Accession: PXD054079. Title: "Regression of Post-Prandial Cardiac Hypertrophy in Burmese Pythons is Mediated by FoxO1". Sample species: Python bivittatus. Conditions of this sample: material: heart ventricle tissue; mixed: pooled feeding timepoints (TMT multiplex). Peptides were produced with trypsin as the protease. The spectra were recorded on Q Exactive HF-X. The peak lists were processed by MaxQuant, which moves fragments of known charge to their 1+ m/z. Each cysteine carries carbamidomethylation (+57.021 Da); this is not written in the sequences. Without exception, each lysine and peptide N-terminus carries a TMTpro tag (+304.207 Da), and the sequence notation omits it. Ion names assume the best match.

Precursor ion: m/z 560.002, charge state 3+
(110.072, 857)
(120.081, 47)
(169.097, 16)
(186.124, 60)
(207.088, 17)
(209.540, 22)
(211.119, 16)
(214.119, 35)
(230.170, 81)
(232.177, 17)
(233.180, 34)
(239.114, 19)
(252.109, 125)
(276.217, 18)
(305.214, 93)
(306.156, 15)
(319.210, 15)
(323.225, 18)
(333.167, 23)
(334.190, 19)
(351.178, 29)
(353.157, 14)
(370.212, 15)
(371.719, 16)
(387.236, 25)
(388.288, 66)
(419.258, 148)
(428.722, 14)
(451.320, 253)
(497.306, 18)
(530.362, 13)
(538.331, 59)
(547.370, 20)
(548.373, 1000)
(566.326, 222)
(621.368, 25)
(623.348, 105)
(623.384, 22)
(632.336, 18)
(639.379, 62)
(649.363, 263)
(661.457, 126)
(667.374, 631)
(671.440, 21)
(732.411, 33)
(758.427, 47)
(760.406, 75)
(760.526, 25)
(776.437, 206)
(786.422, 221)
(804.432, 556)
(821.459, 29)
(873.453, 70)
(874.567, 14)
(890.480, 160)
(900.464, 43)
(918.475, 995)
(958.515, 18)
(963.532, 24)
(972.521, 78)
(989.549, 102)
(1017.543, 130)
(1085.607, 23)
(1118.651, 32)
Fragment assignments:
- y1 +K, 451.320
- y2 +P, 548.373
- y3 +L, 661.457
- y4 +V, 760.526
- y5 +N, 874.567
- b1 +N, 419.258
- b2 +F, 566.326
- b3 +T, 667.374
- b4 +H, 804.432
- b5 +N, 918.475
- b6 +V, 1017.543
- y2-18, 530.362
- y8-18^2+, 621.368
- b3-18, 649.363
- b4-18, 786.422
- b5-18, 900.464
- a2, 538.331
- a3, 639.379
- a4, 776.437
- a5, 890.480
- a6, 989.549
- internal NV-28, 186.124
- internal TH-28, 211.119
- internal NV, 214.119
- internal TH, 239.114
- internal HN, 252.109
- internal HNV, 351.178
- internal THN, 353.157
- imm H, 110.072
- imm F, 120.081
- whole tag, 305.214
Candidate: NFTHNVLPK
Chance of being right: 0.99
Modified residues: only the fixed ones
Calculated monoisotopic mass: 1676.9859 Da
Explained intensity: 86%
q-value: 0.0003
Species: Python bivittatus
Order taken from the database: none